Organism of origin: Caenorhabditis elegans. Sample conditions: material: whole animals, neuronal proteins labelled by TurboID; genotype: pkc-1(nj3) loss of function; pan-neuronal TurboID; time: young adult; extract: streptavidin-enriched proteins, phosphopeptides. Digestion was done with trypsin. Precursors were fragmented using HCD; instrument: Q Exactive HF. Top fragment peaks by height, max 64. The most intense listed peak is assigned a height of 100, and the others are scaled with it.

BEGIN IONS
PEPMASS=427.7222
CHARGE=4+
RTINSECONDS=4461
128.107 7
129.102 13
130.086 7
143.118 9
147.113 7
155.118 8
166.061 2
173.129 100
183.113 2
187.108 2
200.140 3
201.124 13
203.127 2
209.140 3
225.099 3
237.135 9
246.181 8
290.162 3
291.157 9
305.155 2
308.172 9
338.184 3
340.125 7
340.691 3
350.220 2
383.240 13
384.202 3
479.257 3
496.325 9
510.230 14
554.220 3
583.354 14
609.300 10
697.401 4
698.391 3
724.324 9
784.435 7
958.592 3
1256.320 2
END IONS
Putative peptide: TVAVHSDVDSNSLHVK
Assignment confidence: 0.99
Mods: none
Matched intensity: 72%
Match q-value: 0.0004
Observed mass: 1706.860 Da
Order not shown by the fragments: T1-V2, A3-D9
Fragment ions:
129.102  y1-H2O
130.086  y1-NH3
147.113  y1
173.129  a2
183.113  b2-H2O
201.124  b2
209.140  internal VH-CO
225.099  internal HS
237.135  internal VH
246.181  y2
308.172  internal AVH
338.184  internal SLH
340.125  internal HSD
340.691  y6-NH3 2+
350.220  internal LHV
383.240  y3
384.202  y7-NH3 2+
496.325  y4
583.354  y5
697.401  y6
784.435  y7